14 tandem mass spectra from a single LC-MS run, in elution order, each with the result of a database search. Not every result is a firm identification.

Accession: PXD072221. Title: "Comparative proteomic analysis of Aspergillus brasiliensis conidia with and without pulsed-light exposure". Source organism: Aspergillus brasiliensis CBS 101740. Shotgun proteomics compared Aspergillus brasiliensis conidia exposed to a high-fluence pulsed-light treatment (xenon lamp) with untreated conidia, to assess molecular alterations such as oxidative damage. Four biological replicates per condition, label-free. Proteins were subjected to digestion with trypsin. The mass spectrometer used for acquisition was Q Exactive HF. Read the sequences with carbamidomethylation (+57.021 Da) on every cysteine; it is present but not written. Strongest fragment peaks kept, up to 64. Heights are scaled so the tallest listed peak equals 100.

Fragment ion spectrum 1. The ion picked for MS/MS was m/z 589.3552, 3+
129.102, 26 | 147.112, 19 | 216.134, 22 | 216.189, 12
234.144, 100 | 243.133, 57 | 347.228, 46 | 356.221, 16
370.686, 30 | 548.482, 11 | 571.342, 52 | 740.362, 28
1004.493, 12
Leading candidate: KLFPRFTSIVDLLSK with an M+2 precursor
ID confidence: 0.60
What each peak is: 147.11 y1, 234.14 y2, 347.23 y3, 129.10 y1-H2O, 216.13 y2-H2O

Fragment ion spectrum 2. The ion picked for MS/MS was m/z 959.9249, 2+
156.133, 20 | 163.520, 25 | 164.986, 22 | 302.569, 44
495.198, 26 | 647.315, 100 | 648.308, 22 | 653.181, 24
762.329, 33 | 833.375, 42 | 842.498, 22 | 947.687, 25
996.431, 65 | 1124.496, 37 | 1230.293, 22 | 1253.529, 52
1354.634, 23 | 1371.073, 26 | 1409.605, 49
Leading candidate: YTSGTGVEQYAN(deam)GTGQER
ID confidence: 0.90
PTMs: deamidation on N12; Bond coverage: 7 of 17; Order not fixed by the main ion series: Y1-T5, G6-V7, G13-R18
What each peak is: 647.32 y6, 762.33 y7, 833.38 y8, 996.43 y9, 1124.50 y10, 1253.53 y11, 1409.61 y13, 648.31 b7-H2O

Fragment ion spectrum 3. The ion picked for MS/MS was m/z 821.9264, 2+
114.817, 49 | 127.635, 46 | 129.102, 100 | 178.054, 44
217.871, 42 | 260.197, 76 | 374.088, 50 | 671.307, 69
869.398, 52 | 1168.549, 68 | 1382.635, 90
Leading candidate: GVRDQDPATLDVDLK with an M+1 precursor
ID confidence: 0.60
What each peak is: 260.20 y2, 671.31 b6, 1168.55 b11, 1382.64 b13, 129.10 a2

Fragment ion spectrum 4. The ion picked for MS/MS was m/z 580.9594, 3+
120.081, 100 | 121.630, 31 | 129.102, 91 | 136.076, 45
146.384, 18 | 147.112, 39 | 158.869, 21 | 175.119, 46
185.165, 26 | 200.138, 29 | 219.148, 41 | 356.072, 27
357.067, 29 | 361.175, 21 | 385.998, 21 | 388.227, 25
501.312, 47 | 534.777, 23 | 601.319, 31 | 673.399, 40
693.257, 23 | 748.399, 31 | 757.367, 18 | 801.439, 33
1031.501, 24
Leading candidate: AKLEADEYM(ox)TALAAAR with an M+1 precursor
ID confidence: 0.90
PTMs: oxidation on M9; Bond coverage: 6 of 15; Order not fixed by the main ion series: A1-K2, L3-E7, Y8-M9, T10-A11
What each peak is: 175.12 y1, 388.23 y4, 501.31 y5, 673.40 y7, 200.14 b2, 757.37 b7, 136.08 imm Y

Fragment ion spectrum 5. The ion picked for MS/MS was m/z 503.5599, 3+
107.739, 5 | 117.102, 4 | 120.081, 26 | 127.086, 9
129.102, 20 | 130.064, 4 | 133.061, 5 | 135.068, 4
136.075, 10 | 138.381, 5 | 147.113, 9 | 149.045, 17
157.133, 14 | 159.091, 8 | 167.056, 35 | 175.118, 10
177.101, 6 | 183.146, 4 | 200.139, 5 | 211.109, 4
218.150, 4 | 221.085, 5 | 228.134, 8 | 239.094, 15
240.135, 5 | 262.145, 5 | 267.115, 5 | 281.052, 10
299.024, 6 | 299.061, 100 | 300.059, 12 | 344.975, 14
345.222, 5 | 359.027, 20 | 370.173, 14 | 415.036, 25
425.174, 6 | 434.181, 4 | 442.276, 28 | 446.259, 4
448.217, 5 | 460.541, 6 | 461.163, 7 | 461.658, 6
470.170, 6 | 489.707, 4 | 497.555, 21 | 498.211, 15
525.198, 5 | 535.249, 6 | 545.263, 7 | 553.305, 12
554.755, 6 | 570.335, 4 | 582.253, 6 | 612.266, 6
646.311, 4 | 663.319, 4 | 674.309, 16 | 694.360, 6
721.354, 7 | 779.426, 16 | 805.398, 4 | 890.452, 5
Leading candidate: EGVDLSGQDQPLGR and a calcium ion in place of two protons (+37.947 Da), position not fixed by the fragments
ID confidence: 0.90
What each peak is: 175.12 y1, 345.22 y3, 442.28 y4, 570.34 y5, 498.21 y9 2+, 554.76 y10 2+, 612.27 y11 2+, 460.54 y13 3+, 553.31 y5-NH3, 497.56 precursor-H2O 3+

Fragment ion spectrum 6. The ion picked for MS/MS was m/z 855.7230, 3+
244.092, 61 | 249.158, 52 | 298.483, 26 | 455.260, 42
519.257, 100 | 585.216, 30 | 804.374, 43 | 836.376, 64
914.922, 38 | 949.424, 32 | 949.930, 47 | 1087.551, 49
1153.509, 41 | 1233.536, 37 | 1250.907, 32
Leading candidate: YLNEFPEPDEQDPKDLDPQM(ox)K with an M+1 precursor
ID confidence: 0.55
What each peak is: 519.26 y4, 1087.55 y9, 836.38 y14 2+, 949.42 y16 2+, 455.26 y4-CH4SO, 249.16 a2, 244.09 internal NE, 585.22 internal PDEQD, 949.93 y16 2+ 13C

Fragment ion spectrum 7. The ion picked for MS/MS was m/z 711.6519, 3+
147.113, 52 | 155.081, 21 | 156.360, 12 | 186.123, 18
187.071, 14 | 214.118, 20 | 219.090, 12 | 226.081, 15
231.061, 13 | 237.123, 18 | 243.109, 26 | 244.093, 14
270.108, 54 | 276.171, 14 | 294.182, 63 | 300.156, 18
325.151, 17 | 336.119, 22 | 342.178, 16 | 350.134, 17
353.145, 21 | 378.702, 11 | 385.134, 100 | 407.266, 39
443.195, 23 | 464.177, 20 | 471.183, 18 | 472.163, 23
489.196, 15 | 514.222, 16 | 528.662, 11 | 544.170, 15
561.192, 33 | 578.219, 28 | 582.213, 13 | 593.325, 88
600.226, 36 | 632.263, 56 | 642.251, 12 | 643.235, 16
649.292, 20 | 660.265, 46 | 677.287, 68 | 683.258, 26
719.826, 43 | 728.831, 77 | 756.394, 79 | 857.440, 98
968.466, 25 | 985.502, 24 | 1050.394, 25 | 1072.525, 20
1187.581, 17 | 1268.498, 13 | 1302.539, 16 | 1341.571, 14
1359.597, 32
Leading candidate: unknown

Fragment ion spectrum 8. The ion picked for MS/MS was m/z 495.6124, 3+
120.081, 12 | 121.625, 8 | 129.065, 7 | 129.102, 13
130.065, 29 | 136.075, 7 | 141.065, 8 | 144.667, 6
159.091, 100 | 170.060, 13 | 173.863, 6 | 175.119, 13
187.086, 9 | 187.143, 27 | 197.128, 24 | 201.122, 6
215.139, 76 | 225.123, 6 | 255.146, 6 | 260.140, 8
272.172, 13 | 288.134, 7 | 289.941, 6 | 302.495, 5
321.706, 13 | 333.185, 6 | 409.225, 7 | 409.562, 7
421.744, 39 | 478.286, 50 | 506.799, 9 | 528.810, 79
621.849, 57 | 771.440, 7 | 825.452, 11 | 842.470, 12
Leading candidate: ELWTLAELTRPR
ID confidence: 0.99
PTMs: none; Bond coverage: 8 of 11; Order not fixed by the main ion series: E1-L2, L8-R10
What each peak is: 175.12 y1, 272.17 y2, 321.71 y5 2+, 771.44 y6, 842.47 y7, 421.74 y7 2+, 478.29 y8 2+, 528.81 y9 2+, 621.85 y10 2+, 255.15 y2-NH3, 825.45 y7-NH3, 225.12 b2-H2O, 215.14 a2, 260.14 internal WT-CO, 288.13 internal WT, 159.09 imm W

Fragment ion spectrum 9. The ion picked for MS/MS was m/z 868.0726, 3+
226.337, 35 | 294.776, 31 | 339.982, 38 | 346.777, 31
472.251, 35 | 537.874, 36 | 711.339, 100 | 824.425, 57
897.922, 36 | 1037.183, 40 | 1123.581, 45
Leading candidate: SDIENFTGDSHFQWIIPDSAHGK with an M+1 precursor
ID confidence: 0.60
What each peak is: 711.34 y7, 824.43 y8, 1123.58 y10, 897.92 y16 2+

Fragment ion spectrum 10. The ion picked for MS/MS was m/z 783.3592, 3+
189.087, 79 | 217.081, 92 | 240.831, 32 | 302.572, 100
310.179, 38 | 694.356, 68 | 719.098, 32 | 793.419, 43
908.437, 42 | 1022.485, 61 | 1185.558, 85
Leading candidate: SEIDSSNEWIYNDVNNGVYK with an M+2 precursor
ID confidence: 0.90
PTMs: none; Bond coverage: 7 of 19; Order not fixed by the main ion series: S1-E2, I3-I10, N15-V18, Y19-K20
What each peak is: 310.18 y2, 694.36 y6, 793.42 y7, 908.44 y8, 1022.49 y9, 1185.56 y10, 217.08 b2, 189.09 a2

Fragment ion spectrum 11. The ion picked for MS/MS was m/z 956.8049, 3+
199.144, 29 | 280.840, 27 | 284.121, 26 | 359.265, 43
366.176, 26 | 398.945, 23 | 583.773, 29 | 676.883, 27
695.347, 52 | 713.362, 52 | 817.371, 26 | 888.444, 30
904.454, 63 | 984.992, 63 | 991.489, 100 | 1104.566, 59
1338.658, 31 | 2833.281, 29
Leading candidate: DHIVTFPADSTFAGAYAISDDSEVVLK
ID confidence: 0.90
PTMs: none; Bond coverage: 7 of 26; Order not fixed by the main ion series: D1-I3, V4-F6, P7-A15, Y16-A17, D20-V24, V25-K27
What each peak is: 359.27 y3, 904.45 y8, 991.49 y9, 1104.57 y10, 1338.66 y12, 366.18 b3, 713.36 b6, 695.35 b6-H2O, 583.77 b11-H2O 2+, 199.14 internal VV, 284.12 internal PAD

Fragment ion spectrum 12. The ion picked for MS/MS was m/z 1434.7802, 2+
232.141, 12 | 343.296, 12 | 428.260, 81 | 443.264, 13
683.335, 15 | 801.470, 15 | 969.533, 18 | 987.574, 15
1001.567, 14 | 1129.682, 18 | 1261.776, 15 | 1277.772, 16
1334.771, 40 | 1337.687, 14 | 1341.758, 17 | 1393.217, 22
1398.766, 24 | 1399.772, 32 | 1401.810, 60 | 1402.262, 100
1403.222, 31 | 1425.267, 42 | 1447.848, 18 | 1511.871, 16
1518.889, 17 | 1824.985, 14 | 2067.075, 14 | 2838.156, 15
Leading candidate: EGGSIGVTLDIQNALGPDKSIM(ox)LLPVGR with an M+2 precursor
ID confidence: 0.90
PTMs: oxidation on M22; Bond coverage: 10 of 27; Order not fixed by the main ion series: E1-D10, Q12-A14, P17-D18, S20-I21, M22-L24, P25-V26, G27-R28
What each peak is: 232.14 y2, 428.26 y4, 801.47 y7, 1001.57 y9, 1129.68 y10, 1341.76 y12, 1398.77 y13, 1511.87 y14, 1824.99 y17, 969.53 y18 2+, 1334.77 y13-CH4SO, 1518.89 y15-CH4SO, 683.34 b8-H2O, 1337.69 b14-H2O, 1425.27 precursor-NH3 2+, 1399.77 y13 13C

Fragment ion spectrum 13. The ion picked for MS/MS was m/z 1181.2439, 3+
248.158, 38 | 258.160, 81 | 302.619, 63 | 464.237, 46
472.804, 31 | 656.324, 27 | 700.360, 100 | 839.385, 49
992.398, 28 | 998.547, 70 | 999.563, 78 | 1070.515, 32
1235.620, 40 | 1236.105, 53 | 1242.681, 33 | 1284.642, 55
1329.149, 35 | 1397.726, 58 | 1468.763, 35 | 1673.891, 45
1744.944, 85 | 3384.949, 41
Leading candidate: WVEGGLLEGEPVNAN(deam)DLDYALENDLIHVSETK with an M+1 precursor
ID confidence: 0.40
Alternative assignments: WVEGGLLEGEPVN(deam)ANDLDYALENDLIHVSETK with an M+1 precursor - 0.40; WVEGGLLEGEPVNANDLDYALENDLIHVSETK with an M+2 precursor - 0.10
Deamidation and a 13C precursor both add about 1 Da.
What each peak is (top candidate): 248.16 y2, 464.24 y4, 700.36 y6, 1284.64 y11, 1397.73 y12, 1468.76 y13, 1236.11 y22 2+, 1329.15 y24 2+, 1070.52 b10, 258.16 a2

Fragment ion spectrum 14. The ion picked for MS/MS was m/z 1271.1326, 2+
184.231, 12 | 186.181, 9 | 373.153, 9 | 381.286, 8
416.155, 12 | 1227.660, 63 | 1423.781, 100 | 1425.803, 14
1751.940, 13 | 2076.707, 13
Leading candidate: DNWADWSLQPVPSGGGAATLELVR with an M+2 precursor
ID confidence: 0.60
What each peak is: 1227.66 y13, 1423.78 y15, 1751.94 y18, 416.16 b3, 373.15 internal WAD